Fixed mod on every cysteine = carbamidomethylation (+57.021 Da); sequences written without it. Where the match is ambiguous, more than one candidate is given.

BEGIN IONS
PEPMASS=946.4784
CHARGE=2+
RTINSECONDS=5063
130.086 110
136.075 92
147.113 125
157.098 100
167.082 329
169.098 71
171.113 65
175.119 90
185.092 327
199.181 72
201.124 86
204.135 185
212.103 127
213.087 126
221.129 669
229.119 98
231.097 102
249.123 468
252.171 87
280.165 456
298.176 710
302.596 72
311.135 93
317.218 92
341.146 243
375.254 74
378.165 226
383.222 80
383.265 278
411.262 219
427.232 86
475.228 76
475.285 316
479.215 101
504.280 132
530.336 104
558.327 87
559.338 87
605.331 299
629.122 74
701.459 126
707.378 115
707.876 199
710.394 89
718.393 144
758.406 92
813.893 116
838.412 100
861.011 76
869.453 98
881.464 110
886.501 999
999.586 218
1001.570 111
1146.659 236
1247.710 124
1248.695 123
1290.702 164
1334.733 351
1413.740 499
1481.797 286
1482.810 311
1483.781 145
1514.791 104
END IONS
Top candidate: TFETPNEWADLISALGK (0.99)
Modified residues: none | Molecular formula: C86H130N20O28 | Monoisotopic mass: 1890.9363 Da | Error: +3.1 ppm | Matched intensity: 28% | Backbone bonds with an ion: 8 of 16 | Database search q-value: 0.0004
Peak assignments: y1 (147.113), y2 (204.135), y3 (317.218), y5 (475.285), y7 (701.459), y13 (1413.740), y13²⁺ (707.378), y14 (1514.791), b2 (249.123), b3 (378.165), b4 (479.215), y1-NH3 (130.086), a2 (221.129), internal PNE (341.146)

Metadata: Apparently 1 µg total protein injected on a Q Exactive with a 12 cm column at room temperature; acetic acid may have been used in extraction. Digest: trypsin. Method used for fragmentation: HCD.